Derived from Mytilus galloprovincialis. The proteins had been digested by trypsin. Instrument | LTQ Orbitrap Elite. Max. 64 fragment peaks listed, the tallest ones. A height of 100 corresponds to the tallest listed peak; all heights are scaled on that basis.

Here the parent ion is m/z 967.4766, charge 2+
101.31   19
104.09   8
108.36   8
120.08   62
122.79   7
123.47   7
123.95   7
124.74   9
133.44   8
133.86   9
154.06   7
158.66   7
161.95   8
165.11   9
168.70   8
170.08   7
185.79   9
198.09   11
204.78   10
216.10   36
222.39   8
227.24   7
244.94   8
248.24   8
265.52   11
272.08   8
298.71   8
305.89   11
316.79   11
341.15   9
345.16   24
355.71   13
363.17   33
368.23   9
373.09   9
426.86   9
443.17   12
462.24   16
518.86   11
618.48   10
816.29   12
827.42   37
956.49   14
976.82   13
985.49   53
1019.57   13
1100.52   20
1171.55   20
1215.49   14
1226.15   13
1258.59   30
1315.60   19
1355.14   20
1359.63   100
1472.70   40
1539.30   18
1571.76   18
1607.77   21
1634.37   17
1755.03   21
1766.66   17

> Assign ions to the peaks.
827.42 (y7); 985.49 (y9 +GT); 1100.52 (y10 +D); 1171.55 (y11 +A); 1258.59 (y12 +S); 1359.63 (y13 +T); 1472.70 (y14 +I); 216.10 (b2 +NT); 363.17 (b3 +F); 462.24 (b4 +V); 368.23 (y3-NH3); 198.09 (b2-H2O); 345.16 (b3-H2O); 443.17 (internal-PC[+57.0215]GQ); 120.08 (imm F)

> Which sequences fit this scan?
NTFVITSADGTPC[+57.0215]GQPLR
Certainty: very strong, 99%
Alternative assignments: none close

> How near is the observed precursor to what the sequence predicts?
That is an error of +1.2 ppm, since the calculated m/z is 967.4755.

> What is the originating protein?
Cilia- and flagella-associated protein 161 (MGAL_10B009340, A0A8B6F3H7), residues 128 to 145.

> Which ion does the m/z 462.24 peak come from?
The peak at m/z 462.24 is b4: the first 4 residues (NTFV), charge 1+.